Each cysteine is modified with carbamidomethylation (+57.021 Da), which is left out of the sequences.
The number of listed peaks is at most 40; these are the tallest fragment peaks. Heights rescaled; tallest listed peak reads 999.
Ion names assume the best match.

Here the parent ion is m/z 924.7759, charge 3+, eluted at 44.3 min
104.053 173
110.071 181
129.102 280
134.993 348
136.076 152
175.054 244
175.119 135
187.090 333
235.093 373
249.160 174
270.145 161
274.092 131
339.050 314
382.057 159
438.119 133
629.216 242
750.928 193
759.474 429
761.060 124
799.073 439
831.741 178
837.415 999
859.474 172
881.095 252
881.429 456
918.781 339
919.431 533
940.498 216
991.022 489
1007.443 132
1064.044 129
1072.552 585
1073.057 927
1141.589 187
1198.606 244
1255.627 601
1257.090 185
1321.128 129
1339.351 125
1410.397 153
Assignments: 837.42 -> y22^3+, 1073.06 -> y18^2+ isotope, 1255.63 -> y22^2+, 1072.55 -> y18^2+, 991.02 -> y17^2+, 881.43 -> y23^3+ isotope, 799.07 -> y21^3+, 759.47 -> y7, 235.09 -> a2, 918.78 -> prec-H2O^3+, 881.10 -> y23^3+, 629.22 -> b6, 940.50 -> y16^2+, 750.93 -> y13^2+, 110.07 -> imm. H, 104.05 -> imm. M, 136.08 -> imm. Y, 175.12 -> y1, 1064.04 -> y18-NH3^2+, 1321.13 -> y23^2+
Match: MMN[Deamidated]GGHYTYSENRVEKDGLILTSR
Probability correct: 0.80
Other candidates: MMNGGHYTYSEN[Deamidated]RVEKDGLILTSR [0.10]
These differ only in where the modification sits.
Species: Homo sapiens

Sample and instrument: The sample was sourced from Homo sapiens. Sample conditions: run type: fraction series; material: ureter tissue; clinical group: healthy; extract: whole tissue protein extract, OFFGel isoelectric focusing prefractionation, tryptic digest; method: Q Exactive, 120 min reversed-phase gradient, DDA; fraction: OFFGel fraction 6. The protease used was trypsin. Precursors were fragmented using HCD.